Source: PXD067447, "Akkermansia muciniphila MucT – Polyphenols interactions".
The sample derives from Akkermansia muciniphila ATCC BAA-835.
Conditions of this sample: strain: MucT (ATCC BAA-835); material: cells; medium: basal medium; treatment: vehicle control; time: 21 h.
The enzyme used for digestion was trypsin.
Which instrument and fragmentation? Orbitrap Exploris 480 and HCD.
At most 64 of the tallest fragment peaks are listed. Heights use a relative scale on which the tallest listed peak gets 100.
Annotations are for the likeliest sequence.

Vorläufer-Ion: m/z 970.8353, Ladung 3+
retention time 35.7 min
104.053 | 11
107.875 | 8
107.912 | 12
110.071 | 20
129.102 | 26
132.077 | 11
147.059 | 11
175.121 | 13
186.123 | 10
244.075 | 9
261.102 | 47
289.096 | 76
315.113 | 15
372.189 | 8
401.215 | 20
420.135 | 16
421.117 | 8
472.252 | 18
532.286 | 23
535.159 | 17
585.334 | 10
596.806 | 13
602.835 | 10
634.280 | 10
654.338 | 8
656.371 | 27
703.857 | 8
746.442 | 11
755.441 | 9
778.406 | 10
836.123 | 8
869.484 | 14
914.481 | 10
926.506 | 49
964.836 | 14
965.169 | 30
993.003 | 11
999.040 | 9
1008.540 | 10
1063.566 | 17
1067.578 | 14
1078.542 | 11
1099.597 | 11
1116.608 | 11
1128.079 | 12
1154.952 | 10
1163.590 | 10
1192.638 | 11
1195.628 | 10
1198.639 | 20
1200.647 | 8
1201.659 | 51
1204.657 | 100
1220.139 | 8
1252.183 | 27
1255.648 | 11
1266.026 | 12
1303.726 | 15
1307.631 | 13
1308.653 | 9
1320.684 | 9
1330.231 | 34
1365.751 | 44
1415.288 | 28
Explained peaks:
imm. H	110.071
y1+	175.121
y3+	401.215
y4+	472.252
y10++	532.286
y5+	585.334
y11++	596.806
y6+	656.371
y13++	703.857
y7+	755.441
b7+	778.406
y8+	869.484
y9+	926.506
precursor-H2O+++	964.836
precursor-NH3+++	965.169
b18++	993.003
y10+	1063.566
b20++	1078.542
b10-H2O+	1116.608
b21++	1128.079
b22++	1163.590
b23++	1220.139
b24++	1255.648
y12+	1307.631
b12+	1320.684
Proposed peptides:
1) TTSDLFLLRSDAIAVDEHGNVALAPER | 99%
Modifications: none; Elemental formula: C126H204N36O43; Precursor error: -1.5 ppm; Matched intensity: 34%; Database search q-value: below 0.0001; Protein: UTP--glucose-1-phosphate uridylyltransferase (Amuc_1741, B2UMK3); Position in protein: 363-389; Organism: Akkermansia muciniphila; Order not fixed by the main ion series: T1-L7, L8-A12, I13-A14, P25-E26